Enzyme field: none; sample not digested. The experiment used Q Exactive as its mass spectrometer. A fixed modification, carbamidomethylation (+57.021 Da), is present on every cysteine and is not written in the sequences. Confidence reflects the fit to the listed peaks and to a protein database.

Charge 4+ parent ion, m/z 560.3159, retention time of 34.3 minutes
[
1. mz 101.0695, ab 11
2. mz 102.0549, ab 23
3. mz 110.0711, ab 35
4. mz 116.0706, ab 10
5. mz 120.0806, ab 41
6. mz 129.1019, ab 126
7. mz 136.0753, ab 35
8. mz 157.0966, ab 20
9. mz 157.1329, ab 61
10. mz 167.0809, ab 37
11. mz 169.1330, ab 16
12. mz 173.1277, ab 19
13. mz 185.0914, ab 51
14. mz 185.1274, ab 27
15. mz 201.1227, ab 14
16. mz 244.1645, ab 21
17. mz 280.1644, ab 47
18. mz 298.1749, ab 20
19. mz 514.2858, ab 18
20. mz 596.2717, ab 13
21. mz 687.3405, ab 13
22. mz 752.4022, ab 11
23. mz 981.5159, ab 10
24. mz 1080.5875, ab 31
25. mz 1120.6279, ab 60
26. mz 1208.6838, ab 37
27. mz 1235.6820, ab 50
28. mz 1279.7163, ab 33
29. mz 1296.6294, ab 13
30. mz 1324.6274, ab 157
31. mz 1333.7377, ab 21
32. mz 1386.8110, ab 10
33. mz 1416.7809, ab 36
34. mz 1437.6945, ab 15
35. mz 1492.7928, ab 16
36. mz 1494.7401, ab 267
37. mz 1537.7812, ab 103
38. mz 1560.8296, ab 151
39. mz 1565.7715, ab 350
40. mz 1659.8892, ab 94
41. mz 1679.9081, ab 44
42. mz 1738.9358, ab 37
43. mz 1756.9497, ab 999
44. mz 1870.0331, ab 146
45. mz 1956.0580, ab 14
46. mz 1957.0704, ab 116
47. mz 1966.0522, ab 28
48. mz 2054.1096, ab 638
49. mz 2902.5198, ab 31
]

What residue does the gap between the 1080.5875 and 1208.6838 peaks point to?
The peaks are 128.0963 apart, matching lysine (K) with residue mass 128.0950.

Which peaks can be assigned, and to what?
1756.95 y_17
2054.11 y_20
1560.83 y_15
1870.03 y_18
129.10 int. VG-CO
1957.07 y_19
1659.89 y_16
157.13 a_2
185.09 int. PS
280.16 int. LPS-H2O
1208.68 y_11
167.08 int. PS-H2O
1738.94 y_17-H2O
1416.78 y_13
110.07 imm H
1279.72 y_12
1080.59 y_10
185.13 b_2
298.17 int. LPS
157.10 int. VG
173.13 int. SL-CO
514.29 y_20⁴⁺
201.12 int. SL
752.40 y_14²⁺
101.07 imm Q
981.52 y_9

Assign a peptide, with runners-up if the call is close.
ALPSLPVGSHAKVSSPQPRGPR (99%)